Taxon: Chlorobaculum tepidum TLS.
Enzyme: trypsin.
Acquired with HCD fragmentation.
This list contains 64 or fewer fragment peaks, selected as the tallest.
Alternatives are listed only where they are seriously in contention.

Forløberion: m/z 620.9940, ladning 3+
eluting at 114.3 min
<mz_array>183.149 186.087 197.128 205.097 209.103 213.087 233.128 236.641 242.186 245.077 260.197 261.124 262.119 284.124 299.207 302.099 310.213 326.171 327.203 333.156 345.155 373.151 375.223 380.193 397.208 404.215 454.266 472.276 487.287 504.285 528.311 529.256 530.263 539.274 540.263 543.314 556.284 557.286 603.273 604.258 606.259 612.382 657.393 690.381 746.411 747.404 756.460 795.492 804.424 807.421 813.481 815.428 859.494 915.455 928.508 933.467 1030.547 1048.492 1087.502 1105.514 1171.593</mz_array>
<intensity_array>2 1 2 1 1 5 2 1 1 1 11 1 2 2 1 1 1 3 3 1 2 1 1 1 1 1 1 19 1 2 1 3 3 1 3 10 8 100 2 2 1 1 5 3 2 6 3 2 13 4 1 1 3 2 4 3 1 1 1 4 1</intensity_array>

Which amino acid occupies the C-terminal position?
Lysine, symbol K.

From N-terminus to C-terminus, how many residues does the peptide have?
19 residues long.

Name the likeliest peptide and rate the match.
LKGLSTGVGDEGGFAPDLK
Certainty: 0.99

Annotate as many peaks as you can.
{"260.197": "y2", "375.223": "y3", "472.276": "y4", "236.641": "y4^2", "543.314": "y5", "690.381": "y6", "747.404": "y7", "804.424": "y8", "933.467": "y9", "1048.492": "y10", "1105.514": "y11", "242.186": "b2", "299.207": "b3", "657.393": "b7", "756.460": "b8", "813.481": "b9", "928.508": "b10", "1171.593": "b13", "454.266": "y4-H2O", "915.455": "y9-H2O", "1087.502": "y11-H2O", "262.119": "internal GGF", "284.124": "internal APD", "302.099": "internal GDE", "326.171": "internal PDL", "333.156": "internal GGFA", "397.208": "internal APDL"}

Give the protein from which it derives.
Enolase 1 (eno1, Q8KB35), residues 194 to 212.

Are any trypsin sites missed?
1, on the C-terminal side of K2.